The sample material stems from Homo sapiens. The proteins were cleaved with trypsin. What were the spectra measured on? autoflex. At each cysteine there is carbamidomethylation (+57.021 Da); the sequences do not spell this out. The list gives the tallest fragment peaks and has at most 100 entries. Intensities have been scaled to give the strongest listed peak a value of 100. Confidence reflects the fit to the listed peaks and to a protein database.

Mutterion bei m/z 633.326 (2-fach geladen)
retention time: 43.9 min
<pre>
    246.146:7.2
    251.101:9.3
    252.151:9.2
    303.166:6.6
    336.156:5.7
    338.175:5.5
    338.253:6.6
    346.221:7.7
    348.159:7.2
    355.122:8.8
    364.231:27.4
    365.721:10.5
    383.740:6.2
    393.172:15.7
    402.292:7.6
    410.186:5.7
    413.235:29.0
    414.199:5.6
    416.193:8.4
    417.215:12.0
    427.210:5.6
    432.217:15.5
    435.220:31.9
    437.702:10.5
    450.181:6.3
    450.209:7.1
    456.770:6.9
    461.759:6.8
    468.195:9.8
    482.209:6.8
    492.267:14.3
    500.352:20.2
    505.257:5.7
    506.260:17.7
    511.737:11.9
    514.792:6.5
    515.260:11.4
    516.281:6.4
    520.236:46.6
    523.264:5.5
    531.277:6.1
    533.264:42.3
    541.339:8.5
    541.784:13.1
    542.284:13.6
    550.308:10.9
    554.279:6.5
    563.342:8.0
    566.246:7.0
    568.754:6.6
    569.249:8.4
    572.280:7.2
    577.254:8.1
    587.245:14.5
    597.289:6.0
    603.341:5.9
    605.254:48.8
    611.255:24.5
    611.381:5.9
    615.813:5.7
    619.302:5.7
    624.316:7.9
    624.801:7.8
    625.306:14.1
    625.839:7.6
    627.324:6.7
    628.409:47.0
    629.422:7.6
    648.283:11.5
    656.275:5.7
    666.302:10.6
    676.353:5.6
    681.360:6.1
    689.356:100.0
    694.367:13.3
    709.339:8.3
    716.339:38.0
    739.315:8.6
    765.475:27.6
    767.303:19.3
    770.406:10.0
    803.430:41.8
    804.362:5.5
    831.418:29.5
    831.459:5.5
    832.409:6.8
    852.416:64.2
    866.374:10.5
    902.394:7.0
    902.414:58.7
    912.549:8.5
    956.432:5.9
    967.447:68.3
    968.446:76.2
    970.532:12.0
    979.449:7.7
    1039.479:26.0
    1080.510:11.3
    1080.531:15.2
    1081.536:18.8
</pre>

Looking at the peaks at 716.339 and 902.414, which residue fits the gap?
Gap: 186.075 | Match: tryptophan (W) | Residue mass: 186.079

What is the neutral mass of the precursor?
By the relation M = (m/z − 1.00728) × 2, M is 1264.637 Da.

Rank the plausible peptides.
LLHWGSHPTAF
Assignment confidence: confident, 99%

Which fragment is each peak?
* 338.175 = y3
* 435.220 = y4
* 572.280 = y5
* 716.339 = y7
* 902.414 = y8
* 1039.479 = y9
* 520.236 = y9^2
* 364.231 = b3
* 550.308 = b4
* 694.367 = b6
* 831.418 = b7
* 515.260 = b9^2
* 417.215 = y4-H2O
* 554.279 = y5-H2O
* 346.221 = b3-H2O
* 676.353 = b6-H2O
* 506.260 = b9-H2O^2
* 541.784 = b10-H2O^2
* 803.430 = a7
* 624.316 = precursor-H2O^2
* 624.801 = precursor-NH3^2
* 468.195 = internal HWGS
* 542.284 = b10-H2O^2 M+1

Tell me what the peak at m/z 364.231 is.
The ion b3 accounts for m/z 364.231: the first 3 residues (LLH), charge 1+.

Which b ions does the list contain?
b3, b4, b6, b7 and b9.

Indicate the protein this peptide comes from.
Antigen peptide transporter 1 (TAP1, Q03518), residues 130 to 140.